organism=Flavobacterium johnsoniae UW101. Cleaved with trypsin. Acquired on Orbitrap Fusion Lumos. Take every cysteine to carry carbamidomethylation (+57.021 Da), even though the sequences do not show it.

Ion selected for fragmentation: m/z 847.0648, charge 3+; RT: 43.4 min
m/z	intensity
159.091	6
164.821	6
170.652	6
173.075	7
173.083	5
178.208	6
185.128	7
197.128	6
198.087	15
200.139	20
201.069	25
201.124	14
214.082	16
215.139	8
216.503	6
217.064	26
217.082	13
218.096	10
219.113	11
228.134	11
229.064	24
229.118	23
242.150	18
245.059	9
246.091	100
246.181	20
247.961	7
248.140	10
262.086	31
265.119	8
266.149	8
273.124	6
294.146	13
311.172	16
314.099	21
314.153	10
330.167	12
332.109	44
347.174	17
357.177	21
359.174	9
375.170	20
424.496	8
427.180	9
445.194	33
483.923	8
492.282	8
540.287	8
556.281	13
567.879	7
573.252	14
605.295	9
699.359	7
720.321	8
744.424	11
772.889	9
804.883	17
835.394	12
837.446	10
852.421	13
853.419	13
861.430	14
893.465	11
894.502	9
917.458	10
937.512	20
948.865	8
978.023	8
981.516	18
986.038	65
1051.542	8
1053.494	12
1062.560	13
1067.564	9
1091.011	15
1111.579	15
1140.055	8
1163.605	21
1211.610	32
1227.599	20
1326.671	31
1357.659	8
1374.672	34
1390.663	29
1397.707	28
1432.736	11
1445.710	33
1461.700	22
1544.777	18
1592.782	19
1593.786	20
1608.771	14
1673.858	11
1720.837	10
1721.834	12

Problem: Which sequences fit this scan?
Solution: M[Oxidation]NIDTDLQFAYTEGIRDYMVK
Est. probability: 0.95
Close rivals: none

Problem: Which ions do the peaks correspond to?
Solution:
m/z 246.181: y2
m/z 540.287: y4
m/z 981.516: y8
m/z 1211.610: y10
m/z 1374.672: y11
m/z 1445.710: y12
m/z 1592.782: y13
m/z 1720.837: y14
m/z 917.458: y15^2
m/z 262.086: b2
m/z 375.170: b3
m/z 198.087: b2-CH4SO
m/z 245.059: b2-NH3
m/z 311.172: b3-CH4SO
m/z 347.174: a3
m/z 1593.786: y13 iso1
m/z 1721.834: y14 iso1

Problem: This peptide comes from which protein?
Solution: Fructose-bisphosphate aldolase (Fjoh_1463, A5FJW7), residues 282 to 302.

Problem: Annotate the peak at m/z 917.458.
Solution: m/z 917.458 is labelled y15^2, which refers to the last 15 residues (LQFAYTEGIRDYMVK), charge 2+.

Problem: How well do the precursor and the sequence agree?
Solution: The error is -1.8 ppm relative to the theoretical m/z of 847.0663.

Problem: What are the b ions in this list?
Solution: b2 and b3.